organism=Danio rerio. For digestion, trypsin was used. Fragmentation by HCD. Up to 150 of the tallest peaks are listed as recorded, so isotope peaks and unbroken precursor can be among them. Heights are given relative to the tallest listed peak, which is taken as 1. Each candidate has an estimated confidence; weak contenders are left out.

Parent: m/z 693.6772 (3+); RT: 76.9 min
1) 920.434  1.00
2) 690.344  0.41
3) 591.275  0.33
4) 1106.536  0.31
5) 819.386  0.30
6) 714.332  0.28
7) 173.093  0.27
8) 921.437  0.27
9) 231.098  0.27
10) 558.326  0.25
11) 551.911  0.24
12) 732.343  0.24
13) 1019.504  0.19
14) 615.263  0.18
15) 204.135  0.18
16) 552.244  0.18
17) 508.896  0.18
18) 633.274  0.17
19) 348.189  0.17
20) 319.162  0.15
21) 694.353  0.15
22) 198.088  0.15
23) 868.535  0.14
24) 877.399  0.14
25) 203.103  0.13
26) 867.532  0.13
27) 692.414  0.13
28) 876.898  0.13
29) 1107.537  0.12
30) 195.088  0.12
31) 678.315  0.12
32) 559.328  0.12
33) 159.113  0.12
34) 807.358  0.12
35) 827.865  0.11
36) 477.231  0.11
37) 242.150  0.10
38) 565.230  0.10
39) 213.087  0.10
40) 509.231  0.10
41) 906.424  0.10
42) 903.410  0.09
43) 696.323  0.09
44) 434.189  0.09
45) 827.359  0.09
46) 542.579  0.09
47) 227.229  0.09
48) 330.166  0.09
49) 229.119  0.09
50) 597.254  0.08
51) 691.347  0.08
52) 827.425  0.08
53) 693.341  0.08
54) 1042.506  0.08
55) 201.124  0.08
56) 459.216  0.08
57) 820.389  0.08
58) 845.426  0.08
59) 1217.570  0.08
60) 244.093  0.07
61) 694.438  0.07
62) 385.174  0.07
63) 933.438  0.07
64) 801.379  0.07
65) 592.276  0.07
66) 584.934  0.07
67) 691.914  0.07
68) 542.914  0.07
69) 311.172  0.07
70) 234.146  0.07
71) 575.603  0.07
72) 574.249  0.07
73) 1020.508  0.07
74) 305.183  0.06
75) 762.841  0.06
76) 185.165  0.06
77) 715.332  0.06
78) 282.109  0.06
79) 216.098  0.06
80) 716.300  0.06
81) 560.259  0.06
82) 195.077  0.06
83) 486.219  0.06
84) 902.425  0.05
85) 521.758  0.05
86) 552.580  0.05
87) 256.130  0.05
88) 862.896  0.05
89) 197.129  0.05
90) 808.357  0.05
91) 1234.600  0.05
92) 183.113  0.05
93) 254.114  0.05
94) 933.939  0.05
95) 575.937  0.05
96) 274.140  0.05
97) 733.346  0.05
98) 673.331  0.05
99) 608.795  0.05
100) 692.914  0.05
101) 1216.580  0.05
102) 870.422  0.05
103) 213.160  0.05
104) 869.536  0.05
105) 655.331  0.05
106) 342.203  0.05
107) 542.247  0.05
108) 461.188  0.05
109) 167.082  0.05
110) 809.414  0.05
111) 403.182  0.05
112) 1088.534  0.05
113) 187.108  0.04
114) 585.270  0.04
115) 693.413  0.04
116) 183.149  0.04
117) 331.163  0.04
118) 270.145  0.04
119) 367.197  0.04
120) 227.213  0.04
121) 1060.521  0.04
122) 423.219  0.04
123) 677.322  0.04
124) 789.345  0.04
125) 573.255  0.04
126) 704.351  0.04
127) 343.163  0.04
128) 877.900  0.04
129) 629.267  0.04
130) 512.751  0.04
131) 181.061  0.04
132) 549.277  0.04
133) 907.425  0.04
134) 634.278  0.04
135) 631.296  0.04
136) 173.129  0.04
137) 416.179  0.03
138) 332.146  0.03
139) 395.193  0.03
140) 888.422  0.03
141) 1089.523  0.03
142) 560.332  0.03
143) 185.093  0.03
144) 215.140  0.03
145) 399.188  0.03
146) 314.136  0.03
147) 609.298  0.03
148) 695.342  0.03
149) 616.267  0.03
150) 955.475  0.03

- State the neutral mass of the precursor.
  2078.010 Da, the result of (m/z minus 1.00728) times 3.

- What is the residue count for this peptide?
  19 residues.

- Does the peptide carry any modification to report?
  No, nothing to report.

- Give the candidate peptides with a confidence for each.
  #1 TATETEVLQSVTEVNENSK, almost certain, 99%

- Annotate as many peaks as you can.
  y8: 920.434
y6: 690.344
y5: 591.275
y10: 1106.536
y7: 819.386
b7-H2O: 714.332
b2: 173.093
y8+i: 921.437
internal TE: 231.098
b7: 732.343
y9: 1019.504
b6-H2O: 615.263
b6: 633.274
y3: 348.189
internal QS-H2O: 198.088
internal TE-CO: 203.103
y10+i: 1107.537
internal SV-CO: 159.113
y4: 477.231
internal LQ: 242.150
internal TE-H2O: 213.087
y8-NH3: 903.410
internal TEV: 330.166
internal EV: 229.119
y6+i: 691.347
b8-H2O: 827.425
b10-H2O: 1042.506
internal VT: 201.124
y4-H2O: 459.216
y7+i: 820.389
b8: 845.426
y11-NH3: 1217.570
internal NE: 244.093
b4-H2O: 385.174
y7-H2O: 801.379
y5+i: 592.276
y2: 234.146
y5-NH3: 574.249
y9+i: 1020.508
internal VL-CO: 185.165
b7-H2O+i: 715.332
internal QS: 216.098
b5-H2O: 486.219
y8-H2O: 902.425
b3-H2O: 256.130
y11: 1234.600
internal VT-H2O: 183.113
b3: 274.140
b7+i: 733.346
y11-H2O^2: 608.795
y11-H2O: 1216.580
internal VL: 213.160
internal EVL: 342.203
internal TETE: 461.188
b4: 403.182
y10-H2O: 1088.534
internal SV: 187.108
y3-NH3: 331.163
b10: 1060.521
a7: 704.351
internal EVN: 343.163
b6+i: 634.278
internal VT-CO: 173.129
internal TET: 332.146
internal TET-H2O: 314.136
y11-H2O^2+i: 609.298
b6-H2O+i: 616.267
b9-H2O: 955.475

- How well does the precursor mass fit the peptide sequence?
  Referenced to the computed m/z of 693.6745, the error is +4.0 ppm.

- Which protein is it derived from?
  C-1-tetrahydrofolate synthase, cytoplasmic (mthfd1b, Q7ZVV5), residues 74 to 92.

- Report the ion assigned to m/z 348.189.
  For m/z 348.189, the assignment is y3: the last 3 residues (NSK), charge 1+.